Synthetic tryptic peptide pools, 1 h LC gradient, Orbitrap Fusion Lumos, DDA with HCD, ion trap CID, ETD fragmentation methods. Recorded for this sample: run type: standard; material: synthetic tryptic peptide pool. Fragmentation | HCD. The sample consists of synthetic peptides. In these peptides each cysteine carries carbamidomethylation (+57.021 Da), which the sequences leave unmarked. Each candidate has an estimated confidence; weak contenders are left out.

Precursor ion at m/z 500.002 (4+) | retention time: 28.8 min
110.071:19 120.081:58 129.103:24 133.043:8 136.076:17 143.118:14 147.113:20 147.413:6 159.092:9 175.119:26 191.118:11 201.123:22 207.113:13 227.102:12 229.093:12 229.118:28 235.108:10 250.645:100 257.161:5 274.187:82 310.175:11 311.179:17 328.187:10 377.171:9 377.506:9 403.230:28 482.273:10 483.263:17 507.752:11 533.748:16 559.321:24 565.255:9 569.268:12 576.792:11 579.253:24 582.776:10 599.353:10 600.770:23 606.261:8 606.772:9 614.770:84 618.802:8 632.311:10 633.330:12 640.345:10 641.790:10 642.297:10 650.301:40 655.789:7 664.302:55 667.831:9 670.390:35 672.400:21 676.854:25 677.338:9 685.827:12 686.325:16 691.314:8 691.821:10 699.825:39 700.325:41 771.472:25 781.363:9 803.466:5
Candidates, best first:
1. NNKWAHVM(+15.99)CAVAVPEVR, probability 0.98
PTMs: oxidation on M8
Formula: C86H137N27O24S2
Calculated monoisotopic mass: 1995.9771 Da
Explained intensity: 54%
Marked peaks:
175.119 → y_1
274.187 → y_2
403.230 → y_3
250.645 → y_4 2+
599.353 → y_5
670.390 → y_6
229.093 → b_2
579.253 → b_9 2+
614.770 → b_10 2+
664.302 → b_11 2+
699.825 → b_12 2+
257.161 → y_2-NH3
482.273 → y_4-H2O
606.261 → b_10-NH3 2+
655.789 → b_11-NH3 2+
691.314 → b_12-NH3 2+
201.123 → internal EV-CO
227.102 → internal PE
229.118 → internal EV
110.071 → immonium H
133.043 → immonium C(cam)
159.092 → immonium W
606.772 → b_10-NH3 2+ isotope
691.821 → b_12-NH3 2+ isotope
700.325 → b_12 2+ isotope